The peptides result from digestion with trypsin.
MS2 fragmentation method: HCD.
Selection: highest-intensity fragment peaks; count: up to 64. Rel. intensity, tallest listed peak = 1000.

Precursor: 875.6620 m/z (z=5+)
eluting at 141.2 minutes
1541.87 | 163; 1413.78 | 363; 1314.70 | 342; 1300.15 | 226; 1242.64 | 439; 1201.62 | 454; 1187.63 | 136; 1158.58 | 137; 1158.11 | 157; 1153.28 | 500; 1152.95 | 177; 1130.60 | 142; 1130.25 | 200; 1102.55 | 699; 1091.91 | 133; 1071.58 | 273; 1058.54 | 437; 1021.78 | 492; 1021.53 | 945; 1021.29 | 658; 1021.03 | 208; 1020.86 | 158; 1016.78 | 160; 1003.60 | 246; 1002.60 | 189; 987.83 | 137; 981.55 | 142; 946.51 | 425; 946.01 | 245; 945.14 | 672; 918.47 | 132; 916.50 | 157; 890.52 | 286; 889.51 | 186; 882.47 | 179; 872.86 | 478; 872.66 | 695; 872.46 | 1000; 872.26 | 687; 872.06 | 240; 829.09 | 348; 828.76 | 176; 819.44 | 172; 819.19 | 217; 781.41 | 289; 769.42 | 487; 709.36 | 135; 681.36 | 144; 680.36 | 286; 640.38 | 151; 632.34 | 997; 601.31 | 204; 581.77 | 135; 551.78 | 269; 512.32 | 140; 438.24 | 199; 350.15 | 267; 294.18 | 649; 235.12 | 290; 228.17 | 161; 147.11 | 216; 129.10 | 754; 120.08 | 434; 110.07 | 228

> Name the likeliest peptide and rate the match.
{"RLLEQEFADVIVKPHDPATVDEVLRLLDEDHTGTVEFK": "very high"}

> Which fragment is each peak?
147.11: y1; 294.18: y2; 680.36: y6; 781.41: y7; 918.47: y8; 581.77: y10++; 1158.58: y20++; 1242.64: y22++; 828.76: y22+++; 1300.15: y23++; 945.14: y25+++; 987.83: y26+++; 1020.86: y27+++; 512.32: b4; 640.38: b5; 769.42: b6; 916.50: b7; 1102.55: b9; 551.78: b9++; 1201.62: b10; 601.31: b10++; 1314.70: b11; 1413.78: b12; 1541.87: b13; 946.01: b16++; 1187.63: b21++; 1071.58: b28+++; 1152.95: b30+++; 129.10: y1-H2O; 872.06: parent-H2O^5; 872.26: parent-NH3^5; 228.17: internal VK; 235.12: internal PH; 350.15: internal PHD; 110.07: imm. H; 120.08: imm. F; 829.09: y22+++ isotope; 872.46: parent-NH3^5 isotope; 872.66: parent-NH3^5 2nd isotope; 872.86: parent-NH3^5 3rd isotope; 946.51: b16++ isotope; 1153.28: b30+++ isotope